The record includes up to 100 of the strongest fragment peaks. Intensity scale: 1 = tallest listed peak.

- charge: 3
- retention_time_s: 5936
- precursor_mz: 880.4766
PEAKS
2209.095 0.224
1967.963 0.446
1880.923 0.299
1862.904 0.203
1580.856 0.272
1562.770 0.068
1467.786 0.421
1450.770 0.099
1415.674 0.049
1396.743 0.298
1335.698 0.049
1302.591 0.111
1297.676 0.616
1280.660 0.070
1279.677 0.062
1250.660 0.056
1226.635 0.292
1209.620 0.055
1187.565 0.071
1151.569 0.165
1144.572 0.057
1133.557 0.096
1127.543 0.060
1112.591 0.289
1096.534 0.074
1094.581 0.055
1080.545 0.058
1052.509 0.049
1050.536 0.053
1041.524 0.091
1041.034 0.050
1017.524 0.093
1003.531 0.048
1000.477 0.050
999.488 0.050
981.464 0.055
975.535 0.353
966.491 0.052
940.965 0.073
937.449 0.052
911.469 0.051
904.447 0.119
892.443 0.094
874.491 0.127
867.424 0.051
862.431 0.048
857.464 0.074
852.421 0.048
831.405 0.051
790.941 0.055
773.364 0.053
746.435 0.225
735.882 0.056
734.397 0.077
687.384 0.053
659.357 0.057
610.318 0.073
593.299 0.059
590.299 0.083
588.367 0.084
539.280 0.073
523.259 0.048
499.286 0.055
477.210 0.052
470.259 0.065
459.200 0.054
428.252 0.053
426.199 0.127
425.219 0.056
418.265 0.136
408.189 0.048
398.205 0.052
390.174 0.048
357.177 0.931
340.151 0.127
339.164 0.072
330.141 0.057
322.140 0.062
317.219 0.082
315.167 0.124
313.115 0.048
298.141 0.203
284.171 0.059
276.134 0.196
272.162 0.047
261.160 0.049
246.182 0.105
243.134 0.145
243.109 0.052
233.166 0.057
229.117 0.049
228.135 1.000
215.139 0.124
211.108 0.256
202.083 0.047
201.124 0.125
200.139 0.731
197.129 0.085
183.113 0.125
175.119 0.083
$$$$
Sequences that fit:
- NLEIFQNSLLAVANHTQGTGITAVK - almost certain
Theoretical neutral mass: 2638.4079 Da; Error: +0.0 ppm; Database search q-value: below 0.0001; Precursor neutral mass: 2638.408 Da; Order not fixed by the main ion series: N1-L2, F5-L9, G18-T19, G20-I21, V24-K25
Ion assignments: 197.129 = int IT-H2O, 200.139 = a2, 201.124 = y4-NH3++, 211.108 = b2-NH3, 215.139 = int IT, 228.135 = b2, 233.166 = int IF-CO, 243.109 = int QN, 243.134 = int LE, 246.182 = y2, 261.160 = int IF, 276.134 = int FQ, 315.167 = int NSL, 317.219 = y3, 330.141 = int QNS, 339.164 = b3-H2O, 340.151 = b3-NH3, 357.177 = b3, 390.174 = int FQN, 418.265 = y4, 470.259 = b4, 588.367 = y6, 734.397 = y15++, 746.435 = y8, 790.941 = y16++, 857.464 = y9-NH3, 874.491 = y9, 975.535 = y10, 1003.531 = y20-NH3++, 1017.524 = b19-H2O++, 1041.524 = b9-H2O, 1094.581 = y11-H2O, 1112.591 = y11, 1209.620 = y12-NH3, 1226.635 = y12, 1279.677 = y13-H2O, 1280.660 = y13-NH3, 1297.676 = y13, 1396.743 = y14, 1450.770 = y15-NH3, 1467.786 = y15, 1580.856 = y16

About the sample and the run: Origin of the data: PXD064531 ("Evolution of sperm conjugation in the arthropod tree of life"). Sample conditions: organism: Cuerna striata; material: spermatostyles (pooled from several males); extract: SDS-PAGE gel slice, in-gel tryptic digest; fraction: gel slice 2. The proteins were cleaved with trypsin. Acquired on Orbitrap Fusion Lumos.